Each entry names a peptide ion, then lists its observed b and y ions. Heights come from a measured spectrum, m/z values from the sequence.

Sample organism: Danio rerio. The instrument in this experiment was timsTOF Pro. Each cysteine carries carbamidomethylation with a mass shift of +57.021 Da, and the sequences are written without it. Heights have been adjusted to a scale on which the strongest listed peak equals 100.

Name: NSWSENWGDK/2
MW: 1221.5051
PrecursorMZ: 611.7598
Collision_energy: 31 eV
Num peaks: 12
262.14 19 y2
319.16 11 y3
388.16 15 b3
475.19 8 b4
505.24 25 y4
604.24 21 b5
619.28 36 y5
748.33 16 y6
835.36 100 y7
961.38 2 b8
1021.44 16 y8
1108.47 7 y9

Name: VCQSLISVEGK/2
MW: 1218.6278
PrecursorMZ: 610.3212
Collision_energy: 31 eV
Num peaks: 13
388.16 8 b3
432.25 17 y4
475.20 39 b4
519.28 59 y5
588.28 35 b5
632.36 37 y6
701.37 28 b6
745.45 71 y7
788.40 17 b7
832.48 100 y8
960.54 7 y9
1016.51 23 b9
1120.57 35 y10

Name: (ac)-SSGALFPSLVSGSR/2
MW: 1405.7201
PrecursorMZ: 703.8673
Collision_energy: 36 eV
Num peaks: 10
274.10 41 b3
345.14 76 b4
406.20 96 y4
458.22 27 b5
505.27 57 y5
605.29 100 b6
702.35 31 b7
705.39 57 y7
802.44 71 y8
949.51 71 y9

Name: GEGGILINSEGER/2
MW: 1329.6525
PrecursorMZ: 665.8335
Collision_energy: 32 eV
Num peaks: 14
301.11 41 b4
361.18 29 y3
414.20 19 b5
490.23 32 y4
527.28 49 b6
577.26 65 y5
640.37 39 b7
691.30 100 y6
804.38 77 y7
917.47 99 y8
970.48 42 b10
1030.55 39 y9
1087.57 11 y10
1144.60 52 y11

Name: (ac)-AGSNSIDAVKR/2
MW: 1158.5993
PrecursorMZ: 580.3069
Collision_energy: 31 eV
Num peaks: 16
258.11 45 b3
303.21 95 y2
372.15 29 b4
402.28 26 y3
459.18 50 b5
473.32 86 y4
572.27 40 b6
588.35 100 y5
687.29 29 b7
701.43 21 y6
758.33 17 b8
788.46 36 y7
857.40 17 b9
902.51 36 y8
989.54 51 y9
1046.56 17 y10